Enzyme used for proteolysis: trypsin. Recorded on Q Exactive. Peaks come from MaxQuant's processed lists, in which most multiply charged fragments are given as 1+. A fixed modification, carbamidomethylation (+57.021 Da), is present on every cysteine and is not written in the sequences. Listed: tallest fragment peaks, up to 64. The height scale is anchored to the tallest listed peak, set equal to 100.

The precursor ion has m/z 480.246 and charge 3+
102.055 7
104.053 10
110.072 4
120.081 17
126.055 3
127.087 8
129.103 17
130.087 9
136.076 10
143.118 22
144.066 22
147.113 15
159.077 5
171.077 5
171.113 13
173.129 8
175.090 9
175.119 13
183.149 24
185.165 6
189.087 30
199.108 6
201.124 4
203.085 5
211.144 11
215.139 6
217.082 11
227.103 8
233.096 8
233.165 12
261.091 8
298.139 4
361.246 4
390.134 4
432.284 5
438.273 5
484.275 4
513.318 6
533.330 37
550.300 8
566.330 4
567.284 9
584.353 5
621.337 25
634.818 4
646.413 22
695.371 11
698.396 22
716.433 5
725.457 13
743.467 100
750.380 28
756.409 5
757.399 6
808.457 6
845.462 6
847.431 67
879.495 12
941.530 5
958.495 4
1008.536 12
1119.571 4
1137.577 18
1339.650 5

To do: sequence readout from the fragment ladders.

Precursor m/z 480.246, charge 3+, neutral mass 1437.716 Da.

Here is the y series, read from the C-terminus and starting from water plus a proton (19.018):
y1 147.113: +128.095 = K
y3 438.273: +291.160 = a gap (could be K + Y, in either order)
y4 566.330: +128.057 = Q
y5 695.371: +129.041 = E
y6 808.457: +113.086 = L/I
y7 879.495: +71.038 = A
y8 1008.536: +129.041 = E
y9 1137.577: +129.041 = E
y11 1339.650: +202.073 = a gap (could be A + M, or D + S, in either order)
Beyond the last y ion, up to the whole peptide (MH+): 99.07 = V

The steps fix V[gap 202.073]EEALEQ[gap 291.160]K, where a mass stands for residues that they leave open. Leu and Ile weigh the same, so both are written L.

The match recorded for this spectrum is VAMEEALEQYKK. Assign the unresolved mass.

202.073 Da is AM, whose residues add up to 202.078.
291.160 Da is YK, whose residues add up to 291.158.
The peptide's calculated mass is 1437.717 Da.

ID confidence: confident, 99%
Annotated peaks: 102.055: immonium E | 104.053: immonium M | 129.103: y1-H2O | 130.087: y1-NH3 | 136.076: immonium Y | 143.118: a2 | 147.113: y1 | 171.113: b2 | 438.273: y3 | 566.330: y4 | 634.818: y10(2+) | 695.371: y5 | 808.457: y6 | 879.495: y7 | 1008.536: y8 | 1119.571: y9-H2O | 1137.577: y9 | 1339.650: y11